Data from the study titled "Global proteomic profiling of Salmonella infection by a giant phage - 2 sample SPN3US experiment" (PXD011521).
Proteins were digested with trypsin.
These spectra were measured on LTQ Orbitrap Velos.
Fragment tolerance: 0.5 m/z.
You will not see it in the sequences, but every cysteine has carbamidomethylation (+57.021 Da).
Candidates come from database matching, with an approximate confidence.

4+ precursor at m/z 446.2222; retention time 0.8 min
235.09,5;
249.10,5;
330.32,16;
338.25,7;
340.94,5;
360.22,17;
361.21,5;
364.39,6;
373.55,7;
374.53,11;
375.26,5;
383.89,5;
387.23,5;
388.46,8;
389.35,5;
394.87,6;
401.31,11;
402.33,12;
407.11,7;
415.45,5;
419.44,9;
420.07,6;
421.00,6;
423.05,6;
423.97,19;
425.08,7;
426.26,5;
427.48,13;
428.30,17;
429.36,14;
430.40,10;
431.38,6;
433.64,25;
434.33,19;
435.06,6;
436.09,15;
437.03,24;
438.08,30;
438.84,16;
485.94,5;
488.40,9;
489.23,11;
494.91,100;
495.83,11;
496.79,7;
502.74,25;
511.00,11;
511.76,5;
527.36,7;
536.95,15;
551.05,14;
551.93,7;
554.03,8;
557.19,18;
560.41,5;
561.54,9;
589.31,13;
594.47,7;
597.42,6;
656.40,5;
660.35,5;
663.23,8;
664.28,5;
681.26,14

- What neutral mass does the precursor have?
  Evaluating 4 × (m/z − 1.00728) gives 1780.860 Da.

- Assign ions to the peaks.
  494.91 = y8++, 681.26 = b6+, 401.31 = y3+

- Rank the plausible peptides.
  1. IYDSDSILSLHHEPR	0.99

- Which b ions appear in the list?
  b6.

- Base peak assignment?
  That peak, m/z 494.91, is y8++: the last 8 residues (LSLHHEPR), charge 2+.

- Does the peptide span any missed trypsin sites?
  No site was missed.